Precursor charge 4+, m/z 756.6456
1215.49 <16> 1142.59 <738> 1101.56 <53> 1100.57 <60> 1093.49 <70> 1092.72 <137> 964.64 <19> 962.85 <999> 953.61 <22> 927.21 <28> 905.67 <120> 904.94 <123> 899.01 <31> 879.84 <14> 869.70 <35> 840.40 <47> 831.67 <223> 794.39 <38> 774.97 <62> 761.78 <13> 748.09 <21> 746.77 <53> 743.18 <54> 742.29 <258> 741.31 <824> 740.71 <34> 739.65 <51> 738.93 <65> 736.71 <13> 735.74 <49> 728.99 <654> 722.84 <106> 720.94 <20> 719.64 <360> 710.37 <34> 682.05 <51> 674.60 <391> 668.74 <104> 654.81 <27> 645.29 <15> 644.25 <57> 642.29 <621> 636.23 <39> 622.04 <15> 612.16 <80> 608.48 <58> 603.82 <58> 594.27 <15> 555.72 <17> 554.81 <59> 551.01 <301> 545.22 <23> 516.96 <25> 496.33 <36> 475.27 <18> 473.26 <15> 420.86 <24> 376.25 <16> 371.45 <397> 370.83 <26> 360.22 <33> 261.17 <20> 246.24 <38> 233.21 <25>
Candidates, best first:
1. (+229.16)-LERPIHLAC(+57.02)TAGIFDPYVPPEGDAR (very high)
PTMs: a TMT 6/10/11-plex tag on the N-terminus and carbamidomethylation on C9
Elemental formula: C133[13C]4H212N35[15N]O39S
Calculated mass: 3022.5538 Da
Error: -0.2 ppm
Backbone bonds with an ion: 9 of 24
From protein: Large ribosomal subunit protein mL45 (Mrpl45, Q9D0Q7)
Location: 72-96
Organism: Mus musculus
Order not shown by the fragments: L1-G12, P20-D23, A24-R25
Matched peaks:
246.24,y2
371.45,y7²⁺
420.86,y8²⁺
551.01,y10²⁺
608.48,y11²⁺
642.29,b15³⁺
644.25,y6
645.29,y6 iso1
668.74,b16-H2O³⁺ or b16-NH3³⁺
674.60,b16³⁺
682.05,y12²⁺
722.84,b17-H2O³⁺
728.99,b17³⁺
741.31,y7
742.29,y7 iso1
774.97,b12²⁺
831.67,b13²⁺
840.40,y8
904.94,b14²⁺
962.85,b15²⁺
1092.72,b17²⁺
1100.57,y10
1101.56,y10 iso1
1142.59,b18²⁺ or b8-NH3

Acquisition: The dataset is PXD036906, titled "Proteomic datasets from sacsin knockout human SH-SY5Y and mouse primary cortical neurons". Organism(s): Mus musculus. Enzymatic digestion was performed using trypsin. Note that fragmentation was by CID. Fragment tolerance: 0.5 m/z.